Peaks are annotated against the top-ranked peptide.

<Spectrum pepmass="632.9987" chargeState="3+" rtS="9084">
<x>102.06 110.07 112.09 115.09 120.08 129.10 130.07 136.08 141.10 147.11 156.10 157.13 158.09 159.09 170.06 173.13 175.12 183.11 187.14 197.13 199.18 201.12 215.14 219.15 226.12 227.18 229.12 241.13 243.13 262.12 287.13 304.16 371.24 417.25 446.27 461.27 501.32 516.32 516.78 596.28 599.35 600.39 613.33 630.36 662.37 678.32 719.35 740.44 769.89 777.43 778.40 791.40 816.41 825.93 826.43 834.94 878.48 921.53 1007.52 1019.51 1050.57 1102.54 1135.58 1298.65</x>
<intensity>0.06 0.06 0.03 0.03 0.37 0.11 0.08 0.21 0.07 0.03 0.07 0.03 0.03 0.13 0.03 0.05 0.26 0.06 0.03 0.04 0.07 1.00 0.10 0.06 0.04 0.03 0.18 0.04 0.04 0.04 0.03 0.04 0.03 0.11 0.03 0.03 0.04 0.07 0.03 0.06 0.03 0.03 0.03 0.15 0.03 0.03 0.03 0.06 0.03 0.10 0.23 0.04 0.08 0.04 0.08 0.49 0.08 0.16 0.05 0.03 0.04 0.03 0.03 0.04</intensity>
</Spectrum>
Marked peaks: immonium E at 102.06 | immonium R-NH3 at 112.09 | immonium F at 120.08 | immonium Y at 136.08 | y1-NH3 at 158.09 | y1 at 175.12 | int IT-CO at 187.14 | int IT-H2O at 197.13 | int II-CO at 199.18 | a2 at 201.12 | int IT at 215.14 | int II at 227.18 | b2 at 229.12 | int IE at 243.13 | int FN at 262.12 | y2-NH3 at 287.13 | y2 at 304.16 | int ITR at 371.24 | y3 at 417.25 | y4 at 516.32 | b5 at 599.35 | y5-NH3 at 613.33 | y5 at 630.36 | y11-NH3 2+ at 719.35 | y12-NH3 2+ at 769.89 | y6 at 777.43 | y12 2+ at 778.40 | y13-H2O 2+ at 825.93 | y13-NH3 2+ at 826.43 | y13 2+ at 834.94 | y7 at 878.48 | y8 at 1007.52 | b8 at 1019.51 | b9-H2O at 1102.54 | y9 at 1135.58 | y10 at 1298.65
Peptide call: DIITRYQETFNVIER
Reliability: 99%
Modifications: none
Monoisotopic mass: 1895.9741 Da
Error: +0.1 ppm
Bonds covered: 12 of 14
Protein match: Delta(3,5)-Delta(2,4)-dienoyl-CoA isomerase, mitochondrial (ECH1, Q13011)
Precursor neutral mass: 1895.974 Da
Order not shown by the fragments: D1-I2, T4-R5

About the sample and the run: The sample under study is from Homo sapiens. Experimental condition: material: peripheral blood mononuclear cells; treatment: inflammatory stimulation plus dexamethasone; extract: cytoplasmic proteins. The digesting enzyme was trypsin. How were the ions fragmented? By HCD.